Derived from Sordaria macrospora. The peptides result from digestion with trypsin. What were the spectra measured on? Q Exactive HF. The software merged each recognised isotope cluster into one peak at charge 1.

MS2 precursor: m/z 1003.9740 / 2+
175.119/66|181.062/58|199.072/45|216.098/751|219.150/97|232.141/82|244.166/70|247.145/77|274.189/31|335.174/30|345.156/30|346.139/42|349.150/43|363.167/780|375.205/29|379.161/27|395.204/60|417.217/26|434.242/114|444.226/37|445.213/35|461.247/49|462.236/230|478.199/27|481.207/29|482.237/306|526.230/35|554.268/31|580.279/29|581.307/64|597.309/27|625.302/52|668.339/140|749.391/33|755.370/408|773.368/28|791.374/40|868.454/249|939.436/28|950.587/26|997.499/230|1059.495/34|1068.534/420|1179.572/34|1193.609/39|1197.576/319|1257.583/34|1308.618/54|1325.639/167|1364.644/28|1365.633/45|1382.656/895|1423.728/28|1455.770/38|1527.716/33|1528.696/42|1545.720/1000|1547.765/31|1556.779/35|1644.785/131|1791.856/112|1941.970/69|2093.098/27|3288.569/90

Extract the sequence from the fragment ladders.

The precursor appears at m/z 1003.9740 with charge 2+; its neutral mass is 2005.933 Da.

The y series is read from the C-terminus and starts from water plus a proton (19.018):
y1 175.119: +156.101 = R
y2 232.141: +57.022 = G
y3 395.204: +163.063 = Y
y4 482.237: +87.033 = S
y5 581.307: +99.070 = V
y6 668.339: +87.032 = S
y7 755.370: +87.031 = S
y8 868.454: +113.084 = L/I
y9 997.499: +129.045 = E
y10 1068.534: +71.035 = A
y11 1197.576: +129.042 = E
y12 1325.639: +128.063 = Q
y13 1382.656: +57.017 = G
y14 1545.720: +163.064 = Y
y15 1644.785: +99.065 = V
y16 1791.856: +147.071 = F
From the last y ion up to MH+: 215.08 = a mass that would fit N + T, or Q + S

b series, read from the N-terminus, beginning at a proton (1.007):
b2 216.098: +215.091 = a mass that would fit N + T, or Q + S
b3 363.167: +147.069 = F
b4 462.236: +99.069 = V
b5 625.302: +163.066 = Y

From these steps alone: [215.091 Da]FVYGQEAELSSVSYGR. L is written for L/I.

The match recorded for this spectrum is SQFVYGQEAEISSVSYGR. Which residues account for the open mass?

SQ weighs 215.091, for the gap of 215.091.
The peptide's calculated mass is 2005.938 Da.

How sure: 0.99
Fragment matches: 175.12 y1 | 199.07 b2-NH3 | 216.10 b2 | 219.15 FV-CO internal | 232.14 y2 | 247.15 FV internal | 335.17 a3 | 345.16 b3-H2O | 346.14 b3-NH3 | 349.15 YGQ internal | 363.17 b3 | 375.21 QFV internal | 395.20 y3 | 434.24 a4 | 444.23 b4-H2O | 445.21 b4-NH3 | 462.24 b4 | 482.24 y4 | 581.31 y5 | 597.31 a5 | 625.30 b5 | 668.34 y6 | 755.37 y7 | 773.37 y14++ | 868.45 y8 | 997.50 y9 | 1068.53 y10 | 1179.57 y11-H2O | 1197.58 y11 | 1308.62 y12-NH3 | 1325.64 y12 | 1364.64 y13-H2O | 1365.63 y13-NH3 | 1382.66 y13 | 1527.72 y14-H2O | 1528.70 y14-NH3 | 1545.72 y14 | 1644.79 y15 | 1791.86 y16